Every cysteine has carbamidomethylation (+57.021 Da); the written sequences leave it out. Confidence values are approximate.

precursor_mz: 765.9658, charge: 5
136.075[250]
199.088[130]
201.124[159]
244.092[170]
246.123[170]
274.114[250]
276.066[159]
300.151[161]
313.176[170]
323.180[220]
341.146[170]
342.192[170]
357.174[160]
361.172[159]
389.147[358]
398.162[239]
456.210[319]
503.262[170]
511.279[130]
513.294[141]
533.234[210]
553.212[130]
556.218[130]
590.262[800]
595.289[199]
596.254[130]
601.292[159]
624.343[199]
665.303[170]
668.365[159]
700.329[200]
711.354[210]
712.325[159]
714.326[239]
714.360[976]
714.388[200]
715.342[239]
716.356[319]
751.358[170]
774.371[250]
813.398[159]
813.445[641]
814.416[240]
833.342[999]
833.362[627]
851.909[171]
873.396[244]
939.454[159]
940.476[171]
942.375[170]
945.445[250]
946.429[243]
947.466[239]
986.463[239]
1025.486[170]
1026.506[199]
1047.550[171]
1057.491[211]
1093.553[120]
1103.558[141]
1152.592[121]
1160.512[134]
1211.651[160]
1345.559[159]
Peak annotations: 533.234 y4 | 590.262 y5 | 833.362 y7 | 946.429 y8 | 1160.512 y10 | 201.124 b3++ | 714.360 b6 | 341.146 internal-PDQ | 389.147 internal-WSD | 456.210 internal-DPDK | 668.365 internal-PDKDVL
Best candidate: IMRPTDVPDQGLLCDLLWSDPDKDVLGWGENDR
Estimated confidence: uncertain, 60%
Measured neutral mass: 3824.793 Da

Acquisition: Sample from Homo sapiens. Conditions of this sample: material: induced pluripotent stem cells; strain: 32R1-P32. Protease: trypsin. The instrument used was TripleTOF 5600.